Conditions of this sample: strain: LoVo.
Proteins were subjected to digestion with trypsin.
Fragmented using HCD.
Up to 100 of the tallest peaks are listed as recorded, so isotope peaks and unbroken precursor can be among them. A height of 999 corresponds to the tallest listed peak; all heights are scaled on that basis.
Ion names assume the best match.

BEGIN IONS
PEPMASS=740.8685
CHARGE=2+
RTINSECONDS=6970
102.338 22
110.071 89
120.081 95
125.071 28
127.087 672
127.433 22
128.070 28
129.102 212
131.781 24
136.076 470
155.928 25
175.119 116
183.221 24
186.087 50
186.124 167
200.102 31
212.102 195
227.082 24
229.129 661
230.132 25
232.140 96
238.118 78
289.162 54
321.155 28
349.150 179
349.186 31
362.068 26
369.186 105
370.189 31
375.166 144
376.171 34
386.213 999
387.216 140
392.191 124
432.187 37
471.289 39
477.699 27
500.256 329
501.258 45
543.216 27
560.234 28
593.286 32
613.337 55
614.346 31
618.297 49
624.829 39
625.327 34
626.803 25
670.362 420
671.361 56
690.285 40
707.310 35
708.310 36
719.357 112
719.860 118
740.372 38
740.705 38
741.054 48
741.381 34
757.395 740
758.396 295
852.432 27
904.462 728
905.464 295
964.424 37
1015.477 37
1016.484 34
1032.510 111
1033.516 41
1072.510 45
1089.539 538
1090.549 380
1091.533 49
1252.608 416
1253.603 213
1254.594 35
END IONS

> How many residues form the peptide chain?
Peptide length = 14 residues.

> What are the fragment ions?
y1 +R at 175.119; y2 +G at 232.140; y3 +G at 289.162; y4 +P at 386.213; y5 +N at 500.256; y6 +L at 613.337; y7 +G at 670.362; y8 +S at 757.395; y9 +F at 904.462; y10 +Q at 1032.510; y11 +G at 1089.539; y12 +Y at 1252.608; y12++ at 626.803; b2 +[Carbamyl]-GK at 229.129; b3 +Y at 392.191; y4-NH3 at 369.186; y11-NH3 at 1072.510; y12-NH3++ at 618.297; b2-NH3 at 212.102; b3-NH3 at 375.166; b4-NH3 at 432.187; b6-NH3 at 707.310; int(GQ) at 186.087; int(YGQ) at 349.150; int(KYG) at 349.186; imm(F) at 120.081; imm(Y) at 136.076; b2 M+1 at 230.132; y4-NH3 M+1 at 370.189; b3-NH3 M+1 at 376.171; y4 M+1 at 387.216; y5 M+1 at 501.258; y7 M+1 at 671.361; y8 M+1 at 758.396; y9 M+1 at 905.464; y10 M+1 at 1033.516; y11 M+1 at 1090.549; y12 M+1 at 1253.603

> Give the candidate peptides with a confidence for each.
* [Carbamyl]-GKYGQFSGLNPGGR, probability 99%

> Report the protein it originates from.
Serine/threonine-protein phosphatase PP1-alpha catalytic subunit (PPP1CA, P62136), residues 304 to 317.

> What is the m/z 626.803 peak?
m/z 626.803 = y12++; the last 12 residues (YGQFSGLNPGGR), charge 2+.

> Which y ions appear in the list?
y1, y2, y3, y4, y5, y6, y7, y8, y9, y10, y11 and y12.